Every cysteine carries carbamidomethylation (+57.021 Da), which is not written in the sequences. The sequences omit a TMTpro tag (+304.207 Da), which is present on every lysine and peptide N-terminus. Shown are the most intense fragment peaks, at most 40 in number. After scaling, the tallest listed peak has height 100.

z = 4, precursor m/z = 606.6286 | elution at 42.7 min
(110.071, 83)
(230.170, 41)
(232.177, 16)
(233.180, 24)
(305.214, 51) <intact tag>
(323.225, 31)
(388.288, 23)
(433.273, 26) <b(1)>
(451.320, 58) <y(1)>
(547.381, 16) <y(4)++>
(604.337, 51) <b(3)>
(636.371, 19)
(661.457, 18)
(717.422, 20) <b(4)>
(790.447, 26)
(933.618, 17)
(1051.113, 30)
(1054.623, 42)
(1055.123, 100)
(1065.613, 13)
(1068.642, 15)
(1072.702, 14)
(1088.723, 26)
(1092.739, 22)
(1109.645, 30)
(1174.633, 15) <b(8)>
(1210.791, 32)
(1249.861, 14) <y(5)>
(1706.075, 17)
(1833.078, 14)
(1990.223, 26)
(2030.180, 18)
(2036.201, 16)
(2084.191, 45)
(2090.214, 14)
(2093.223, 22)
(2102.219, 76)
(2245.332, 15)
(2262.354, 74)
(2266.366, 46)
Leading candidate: QGNIQTLDRPIKK
ID confidence: almost certain, 99%
Not ruled out: -
Monoisotopic mass: 2422.4842 Da | Precursor error: +0.5 ppm | Matched intensity: 20% | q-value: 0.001 | Measured neutral mass: 2422.485 Da | Order not shown by the fragments: G2-N3, Q5-D8, P10-K12

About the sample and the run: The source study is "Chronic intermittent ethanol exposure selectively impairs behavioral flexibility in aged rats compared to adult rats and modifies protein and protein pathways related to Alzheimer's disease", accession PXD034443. Material from Rattus norvegicus was analysed. Sample conditions: material: hippocampus; time: aged (70 weeks old at start); tmt mix: ethanol gavage and water gavage rats; fraction: 13. Digested with trypsin. For these measurements the instrument was Q Exactive HF.